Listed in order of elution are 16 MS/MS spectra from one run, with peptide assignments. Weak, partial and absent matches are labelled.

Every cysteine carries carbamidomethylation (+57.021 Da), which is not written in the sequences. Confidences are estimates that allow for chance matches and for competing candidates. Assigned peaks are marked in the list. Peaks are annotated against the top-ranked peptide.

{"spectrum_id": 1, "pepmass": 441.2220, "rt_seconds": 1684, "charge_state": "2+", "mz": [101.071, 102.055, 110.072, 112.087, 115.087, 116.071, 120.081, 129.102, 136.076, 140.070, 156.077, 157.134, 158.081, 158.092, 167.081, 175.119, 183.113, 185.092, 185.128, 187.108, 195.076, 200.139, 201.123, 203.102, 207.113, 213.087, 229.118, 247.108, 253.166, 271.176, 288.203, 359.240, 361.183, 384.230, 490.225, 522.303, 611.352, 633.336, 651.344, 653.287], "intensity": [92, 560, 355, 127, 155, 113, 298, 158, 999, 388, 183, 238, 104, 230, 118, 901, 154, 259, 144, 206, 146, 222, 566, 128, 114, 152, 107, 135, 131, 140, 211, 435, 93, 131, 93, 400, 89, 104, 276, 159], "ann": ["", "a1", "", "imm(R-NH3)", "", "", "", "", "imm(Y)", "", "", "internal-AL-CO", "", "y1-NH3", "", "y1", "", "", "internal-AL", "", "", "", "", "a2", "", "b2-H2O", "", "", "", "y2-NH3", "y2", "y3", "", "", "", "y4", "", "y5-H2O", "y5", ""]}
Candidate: ETEYALR - 99%
Monoisotopic mass: 880.4290 Da
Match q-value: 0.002

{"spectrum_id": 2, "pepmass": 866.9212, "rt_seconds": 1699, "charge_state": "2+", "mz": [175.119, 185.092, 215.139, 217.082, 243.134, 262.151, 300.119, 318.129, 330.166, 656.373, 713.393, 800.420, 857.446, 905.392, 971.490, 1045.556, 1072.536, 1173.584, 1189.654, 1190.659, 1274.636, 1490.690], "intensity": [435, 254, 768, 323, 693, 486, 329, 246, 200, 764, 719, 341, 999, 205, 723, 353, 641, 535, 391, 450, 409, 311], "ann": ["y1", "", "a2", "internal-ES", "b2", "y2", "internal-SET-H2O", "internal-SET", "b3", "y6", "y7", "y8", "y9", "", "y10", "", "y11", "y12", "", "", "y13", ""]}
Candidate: IESETTTNGSGPPTVSR - 99%
Monoisotopic mass: 1731.8275 Da
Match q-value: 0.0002

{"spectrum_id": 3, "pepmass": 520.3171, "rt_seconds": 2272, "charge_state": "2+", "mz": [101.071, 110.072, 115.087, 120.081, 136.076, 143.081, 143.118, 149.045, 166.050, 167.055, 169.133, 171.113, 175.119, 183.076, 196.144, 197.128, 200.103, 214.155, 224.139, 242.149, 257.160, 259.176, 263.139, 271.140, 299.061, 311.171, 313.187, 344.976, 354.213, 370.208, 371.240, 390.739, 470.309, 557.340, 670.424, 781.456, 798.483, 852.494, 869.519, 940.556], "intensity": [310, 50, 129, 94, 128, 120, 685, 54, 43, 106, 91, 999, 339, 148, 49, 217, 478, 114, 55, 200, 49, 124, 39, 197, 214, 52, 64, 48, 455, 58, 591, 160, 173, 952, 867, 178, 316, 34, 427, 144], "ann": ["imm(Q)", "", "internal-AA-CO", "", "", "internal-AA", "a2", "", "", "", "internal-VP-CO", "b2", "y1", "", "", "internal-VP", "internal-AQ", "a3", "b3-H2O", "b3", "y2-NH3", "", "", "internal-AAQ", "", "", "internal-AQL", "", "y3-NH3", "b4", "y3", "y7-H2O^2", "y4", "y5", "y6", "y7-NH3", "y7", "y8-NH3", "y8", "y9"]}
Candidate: VAAQLSVPVR - 99%
Monoisotopic mass: 1038.6186 Da
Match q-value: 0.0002

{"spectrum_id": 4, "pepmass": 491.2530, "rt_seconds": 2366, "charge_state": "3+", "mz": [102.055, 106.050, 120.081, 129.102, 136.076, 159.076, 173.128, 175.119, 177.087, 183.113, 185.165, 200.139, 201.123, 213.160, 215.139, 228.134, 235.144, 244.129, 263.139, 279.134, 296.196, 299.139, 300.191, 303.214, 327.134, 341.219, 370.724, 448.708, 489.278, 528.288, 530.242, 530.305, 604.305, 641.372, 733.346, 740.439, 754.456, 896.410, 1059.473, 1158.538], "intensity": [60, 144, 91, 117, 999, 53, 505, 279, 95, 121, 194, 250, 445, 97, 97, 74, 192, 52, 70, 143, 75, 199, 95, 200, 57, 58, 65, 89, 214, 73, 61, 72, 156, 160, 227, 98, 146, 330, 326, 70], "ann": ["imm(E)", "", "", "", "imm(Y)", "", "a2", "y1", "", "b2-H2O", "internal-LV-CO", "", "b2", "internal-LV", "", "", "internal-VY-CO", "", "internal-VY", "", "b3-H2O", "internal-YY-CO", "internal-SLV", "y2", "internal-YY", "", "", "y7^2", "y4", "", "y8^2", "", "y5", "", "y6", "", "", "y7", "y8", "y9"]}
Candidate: ISLVYYEDGEKR - 99%
Monoisotopic mass: 1470.7355 Da
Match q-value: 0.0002

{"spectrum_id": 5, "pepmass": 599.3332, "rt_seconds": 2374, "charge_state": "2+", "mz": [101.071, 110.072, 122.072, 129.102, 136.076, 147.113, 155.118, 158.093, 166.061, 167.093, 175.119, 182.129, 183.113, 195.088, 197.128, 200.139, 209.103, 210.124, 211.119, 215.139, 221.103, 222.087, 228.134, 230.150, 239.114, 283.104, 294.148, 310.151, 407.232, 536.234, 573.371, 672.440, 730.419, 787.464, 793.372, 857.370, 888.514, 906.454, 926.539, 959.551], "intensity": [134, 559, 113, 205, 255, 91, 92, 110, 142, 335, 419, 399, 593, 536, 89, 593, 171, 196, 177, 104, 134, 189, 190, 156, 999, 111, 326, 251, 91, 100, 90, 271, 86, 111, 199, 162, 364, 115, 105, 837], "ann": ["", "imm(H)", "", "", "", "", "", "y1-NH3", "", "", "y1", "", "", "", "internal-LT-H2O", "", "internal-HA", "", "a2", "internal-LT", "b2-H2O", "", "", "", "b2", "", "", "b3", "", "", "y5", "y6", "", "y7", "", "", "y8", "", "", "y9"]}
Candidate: THATDVLTLAR - 99%
Monoisotopic mass: 1196.6513 Da
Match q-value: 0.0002

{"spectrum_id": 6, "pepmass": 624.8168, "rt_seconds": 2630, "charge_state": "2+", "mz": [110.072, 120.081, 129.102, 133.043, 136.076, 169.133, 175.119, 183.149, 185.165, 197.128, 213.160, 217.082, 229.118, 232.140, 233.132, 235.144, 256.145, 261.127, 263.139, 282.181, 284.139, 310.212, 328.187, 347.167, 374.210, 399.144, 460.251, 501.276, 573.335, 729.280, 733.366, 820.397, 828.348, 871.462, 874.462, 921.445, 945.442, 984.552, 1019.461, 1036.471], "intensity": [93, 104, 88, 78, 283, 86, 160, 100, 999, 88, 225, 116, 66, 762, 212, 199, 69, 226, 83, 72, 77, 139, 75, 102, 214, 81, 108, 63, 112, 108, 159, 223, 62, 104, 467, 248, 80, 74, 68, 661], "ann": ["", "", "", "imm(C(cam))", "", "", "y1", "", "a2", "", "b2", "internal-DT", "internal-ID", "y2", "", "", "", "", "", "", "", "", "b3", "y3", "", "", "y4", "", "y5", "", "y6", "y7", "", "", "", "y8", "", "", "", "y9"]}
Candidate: VIDTSCIIDGR - 99%
Monoisotopic mass: 1247.6180 Da
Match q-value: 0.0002

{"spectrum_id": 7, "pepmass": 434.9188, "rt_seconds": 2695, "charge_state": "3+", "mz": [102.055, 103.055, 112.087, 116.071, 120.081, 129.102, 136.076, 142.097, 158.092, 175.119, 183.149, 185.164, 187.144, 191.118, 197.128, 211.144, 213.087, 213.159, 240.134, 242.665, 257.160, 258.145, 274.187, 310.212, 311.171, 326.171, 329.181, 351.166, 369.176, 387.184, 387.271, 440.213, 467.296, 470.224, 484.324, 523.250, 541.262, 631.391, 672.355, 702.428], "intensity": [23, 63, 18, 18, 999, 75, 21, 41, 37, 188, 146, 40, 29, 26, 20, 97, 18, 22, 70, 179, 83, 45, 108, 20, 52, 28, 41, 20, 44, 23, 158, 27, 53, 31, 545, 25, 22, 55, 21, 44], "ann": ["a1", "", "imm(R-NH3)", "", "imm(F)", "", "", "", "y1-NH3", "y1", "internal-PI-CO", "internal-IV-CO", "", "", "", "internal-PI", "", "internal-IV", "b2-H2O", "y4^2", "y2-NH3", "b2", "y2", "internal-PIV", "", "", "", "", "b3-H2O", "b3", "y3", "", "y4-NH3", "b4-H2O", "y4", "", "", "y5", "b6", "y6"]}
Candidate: EKETIAFPIVR - 99%
Monoisotopic mass: 1301.7343 Da
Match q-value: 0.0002

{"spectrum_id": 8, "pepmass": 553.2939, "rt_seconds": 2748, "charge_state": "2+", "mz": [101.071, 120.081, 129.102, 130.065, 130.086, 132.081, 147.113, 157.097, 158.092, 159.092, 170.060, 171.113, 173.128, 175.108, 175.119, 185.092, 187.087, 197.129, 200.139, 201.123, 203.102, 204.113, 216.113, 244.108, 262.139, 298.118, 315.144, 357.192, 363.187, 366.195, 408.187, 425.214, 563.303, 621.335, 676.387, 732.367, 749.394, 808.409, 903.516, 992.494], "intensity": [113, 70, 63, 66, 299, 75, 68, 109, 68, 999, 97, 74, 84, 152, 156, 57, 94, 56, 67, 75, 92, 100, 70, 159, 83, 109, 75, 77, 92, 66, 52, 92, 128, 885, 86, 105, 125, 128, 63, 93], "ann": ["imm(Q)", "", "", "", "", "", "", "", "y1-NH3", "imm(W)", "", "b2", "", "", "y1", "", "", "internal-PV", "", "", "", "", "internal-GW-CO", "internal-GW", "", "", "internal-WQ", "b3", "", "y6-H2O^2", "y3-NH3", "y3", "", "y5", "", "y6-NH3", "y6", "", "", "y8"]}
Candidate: LGWQPVSYR - 99%
Monoisotopic mass: 1104.5716 Da
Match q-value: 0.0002

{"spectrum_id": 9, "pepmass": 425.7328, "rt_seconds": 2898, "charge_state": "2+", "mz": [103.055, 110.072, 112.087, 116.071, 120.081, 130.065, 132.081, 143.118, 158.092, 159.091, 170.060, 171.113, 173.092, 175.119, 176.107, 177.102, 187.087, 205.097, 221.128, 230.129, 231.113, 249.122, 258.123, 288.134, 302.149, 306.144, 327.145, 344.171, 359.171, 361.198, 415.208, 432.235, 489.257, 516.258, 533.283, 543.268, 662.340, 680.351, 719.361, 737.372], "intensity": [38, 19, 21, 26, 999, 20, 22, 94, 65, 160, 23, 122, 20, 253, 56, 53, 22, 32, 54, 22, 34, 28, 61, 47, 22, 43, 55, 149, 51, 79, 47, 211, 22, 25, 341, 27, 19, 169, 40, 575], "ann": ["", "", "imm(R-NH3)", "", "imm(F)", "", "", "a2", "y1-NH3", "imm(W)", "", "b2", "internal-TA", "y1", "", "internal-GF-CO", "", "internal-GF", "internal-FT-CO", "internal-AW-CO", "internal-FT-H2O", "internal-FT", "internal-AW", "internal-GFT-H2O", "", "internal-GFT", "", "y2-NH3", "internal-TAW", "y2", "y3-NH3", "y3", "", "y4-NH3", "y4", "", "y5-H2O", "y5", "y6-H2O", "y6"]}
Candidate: LGFTAWR - 99%
Monoisotopic mass: 849.4497 Da
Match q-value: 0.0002

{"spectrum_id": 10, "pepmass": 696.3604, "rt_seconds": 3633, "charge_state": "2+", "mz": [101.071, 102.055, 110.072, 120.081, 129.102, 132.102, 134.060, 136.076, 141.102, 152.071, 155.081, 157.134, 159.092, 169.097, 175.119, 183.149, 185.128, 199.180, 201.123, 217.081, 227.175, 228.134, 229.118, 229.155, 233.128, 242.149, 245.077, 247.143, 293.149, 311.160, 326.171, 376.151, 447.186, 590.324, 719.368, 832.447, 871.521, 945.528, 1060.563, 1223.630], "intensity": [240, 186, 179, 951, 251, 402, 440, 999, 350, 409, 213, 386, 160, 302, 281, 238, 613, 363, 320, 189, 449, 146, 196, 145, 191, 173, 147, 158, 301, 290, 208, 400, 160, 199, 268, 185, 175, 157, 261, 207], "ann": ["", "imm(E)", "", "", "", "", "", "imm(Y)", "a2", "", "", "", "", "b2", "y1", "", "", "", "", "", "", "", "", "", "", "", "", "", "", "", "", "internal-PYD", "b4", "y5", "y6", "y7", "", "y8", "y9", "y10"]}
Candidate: APYDLLETISNR - 99%
Monoisotopic mass: 1390.7092 Da
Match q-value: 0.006

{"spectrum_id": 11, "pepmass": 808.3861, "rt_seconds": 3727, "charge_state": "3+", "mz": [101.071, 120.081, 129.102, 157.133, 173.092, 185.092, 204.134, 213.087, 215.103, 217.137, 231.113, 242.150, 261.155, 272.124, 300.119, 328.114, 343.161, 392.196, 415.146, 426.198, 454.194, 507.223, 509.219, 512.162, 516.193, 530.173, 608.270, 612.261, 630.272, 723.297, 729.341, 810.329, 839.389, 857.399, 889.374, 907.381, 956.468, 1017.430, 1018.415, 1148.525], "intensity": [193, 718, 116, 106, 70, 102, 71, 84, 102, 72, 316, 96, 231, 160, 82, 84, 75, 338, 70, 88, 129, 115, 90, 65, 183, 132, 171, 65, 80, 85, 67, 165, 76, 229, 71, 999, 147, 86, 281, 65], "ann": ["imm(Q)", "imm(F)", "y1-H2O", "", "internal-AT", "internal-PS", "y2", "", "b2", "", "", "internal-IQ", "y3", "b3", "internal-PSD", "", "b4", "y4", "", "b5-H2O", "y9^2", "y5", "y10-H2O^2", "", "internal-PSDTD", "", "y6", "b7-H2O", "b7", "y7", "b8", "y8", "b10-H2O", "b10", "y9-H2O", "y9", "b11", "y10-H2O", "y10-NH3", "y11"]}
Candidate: VDGATGEVAGVFTAIQPSDTDMGGK - 99%
Monoisotopic mass: 2422.1322 Da
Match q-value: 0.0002

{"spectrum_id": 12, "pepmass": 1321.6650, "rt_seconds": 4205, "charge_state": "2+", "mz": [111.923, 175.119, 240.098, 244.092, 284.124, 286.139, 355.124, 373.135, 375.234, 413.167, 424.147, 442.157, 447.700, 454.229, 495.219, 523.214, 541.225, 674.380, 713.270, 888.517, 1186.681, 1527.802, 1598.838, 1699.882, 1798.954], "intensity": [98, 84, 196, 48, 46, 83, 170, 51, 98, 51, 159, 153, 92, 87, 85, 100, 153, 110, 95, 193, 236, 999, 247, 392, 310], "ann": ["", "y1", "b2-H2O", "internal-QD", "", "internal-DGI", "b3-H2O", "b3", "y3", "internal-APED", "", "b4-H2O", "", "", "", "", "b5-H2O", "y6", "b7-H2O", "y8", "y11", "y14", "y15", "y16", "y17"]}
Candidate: EQDSVDGIVTAPEDAQVTLAVESLR - 90%
Monoisotopic mass: 2641.3083 Da
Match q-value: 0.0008

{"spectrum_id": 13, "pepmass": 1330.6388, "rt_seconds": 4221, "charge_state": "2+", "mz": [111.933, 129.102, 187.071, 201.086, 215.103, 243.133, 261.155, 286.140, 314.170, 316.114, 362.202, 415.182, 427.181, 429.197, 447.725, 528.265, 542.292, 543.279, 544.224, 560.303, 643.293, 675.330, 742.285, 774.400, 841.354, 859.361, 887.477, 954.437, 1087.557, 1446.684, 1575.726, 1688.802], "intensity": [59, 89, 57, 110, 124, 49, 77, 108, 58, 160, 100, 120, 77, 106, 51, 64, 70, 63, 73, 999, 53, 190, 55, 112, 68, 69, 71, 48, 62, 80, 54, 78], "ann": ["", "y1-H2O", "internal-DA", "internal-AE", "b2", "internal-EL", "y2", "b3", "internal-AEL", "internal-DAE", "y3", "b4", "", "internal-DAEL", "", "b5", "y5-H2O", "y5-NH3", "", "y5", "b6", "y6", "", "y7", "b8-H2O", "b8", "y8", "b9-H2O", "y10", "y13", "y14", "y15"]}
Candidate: VDAELDDTLLETEEAEIVDPTTNK - 99%
Monoisotopic mass: 2659.2600 Da
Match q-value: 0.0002

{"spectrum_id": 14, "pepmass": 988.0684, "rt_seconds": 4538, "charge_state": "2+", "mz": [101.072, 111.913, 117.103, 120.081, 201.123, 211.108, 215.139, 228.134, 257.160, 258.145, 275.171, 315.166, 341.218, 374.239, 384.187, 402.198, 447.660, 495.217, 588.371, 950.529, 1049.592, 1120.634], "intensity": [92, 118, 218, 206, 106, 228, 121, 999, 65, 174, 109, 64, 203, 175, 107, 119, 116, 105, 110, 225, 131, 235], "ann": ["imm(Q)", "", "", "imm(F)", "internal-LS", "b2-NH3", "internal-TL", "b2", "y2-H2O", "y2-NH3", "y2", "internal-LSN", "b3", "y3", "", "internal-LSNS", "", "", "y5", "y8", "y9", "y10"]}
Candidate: VQLSNSLIAVFSQTLVQK - 90%
Monoisotopic mass: 1974.1150 Da
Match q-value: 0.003

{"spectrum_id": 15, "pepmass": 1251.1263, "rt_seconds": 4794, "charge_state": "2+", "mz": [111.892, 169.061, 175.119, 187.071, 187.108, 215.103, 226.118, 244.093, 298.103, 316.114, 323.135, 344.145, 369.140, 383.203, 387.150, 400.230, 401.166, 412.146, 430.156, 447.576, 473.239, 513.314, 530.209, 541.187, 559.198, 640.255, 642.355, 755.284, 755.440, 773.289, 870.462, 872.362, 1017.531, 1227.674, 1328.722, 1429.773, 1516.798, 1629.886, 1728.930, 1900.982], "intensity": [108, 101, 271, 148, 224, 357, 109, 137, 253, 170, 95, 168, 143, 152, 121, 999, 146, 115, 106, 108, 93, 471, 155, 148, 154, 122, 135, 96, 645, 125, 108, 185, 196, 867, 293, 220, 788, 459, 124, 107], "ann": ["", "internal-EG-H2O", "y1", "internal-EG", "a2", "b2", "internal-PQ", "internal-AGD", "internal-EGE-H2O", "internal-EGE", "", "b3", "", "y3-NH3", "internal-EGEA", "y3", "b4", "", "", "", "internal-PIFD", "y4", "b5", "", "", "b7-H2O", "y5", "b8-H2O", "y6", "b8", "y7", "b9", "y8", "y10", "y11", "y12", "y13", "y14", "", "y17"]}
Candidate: DVEGEAGDVLSTTPIFDLELPQR - 99%
Monoisotopic mass: 2500.2333 Da
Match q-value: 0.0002

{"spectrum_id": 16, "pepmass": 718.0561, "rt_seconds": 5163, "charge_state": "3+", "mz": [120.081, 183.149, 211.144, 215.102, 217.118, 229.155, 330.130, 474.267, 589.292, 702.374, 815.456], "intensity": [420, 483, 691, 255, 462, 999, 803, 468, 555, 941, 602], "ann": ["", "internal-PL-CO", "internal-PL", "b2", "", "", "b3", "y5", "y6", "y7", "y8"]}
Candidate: VDDLGTGQPLVELILDAAGQK - 45% / VDDLGTGQPLVELIIDAAGQK - 45%
The sequence fits with Ile and with Leu.

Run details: This sample is of Synechococcus elongatus PCC 7942 = FACHB-805 origin. Conditions of this sample: strain: PCC 7942; material: isolated thylakoid membranes; genotype: wild type; medium: BG11; treatment: growth light (40 µmol photons m-2 s-1); time: 14 days. Proteins were subjected to digestion with trypsin. Recorded on Q Exactive.